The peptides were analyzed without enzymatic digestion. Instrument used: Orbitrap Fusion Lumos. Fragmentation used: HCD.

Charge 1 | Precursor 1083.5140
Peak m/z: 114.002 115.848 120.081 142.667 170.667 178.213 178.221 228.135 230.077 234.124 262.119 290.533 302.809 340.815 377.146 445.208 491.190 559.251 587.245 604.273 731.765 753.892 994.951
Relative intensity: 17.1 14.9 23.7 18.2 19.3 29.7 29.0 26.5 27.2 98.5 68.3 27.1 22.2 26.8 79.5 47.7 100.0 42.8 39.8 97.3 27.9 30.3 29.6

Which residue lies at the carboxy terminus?
Phenylalanine (F)

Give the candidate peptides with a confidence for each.
NFDNILNSF, 0.98

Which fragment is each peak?
120.081 Imm-F, 228.135 int. NI, 230.077 int. DN, 234.124 a2, 262.119 b2, 377.146 b3, 491.190 b4, 587.245 b5-NH3, 604.273 b5

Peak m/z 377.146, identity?
The peak at m/z 377.146 is b3: the first 3 residues (NFD), charge 1+.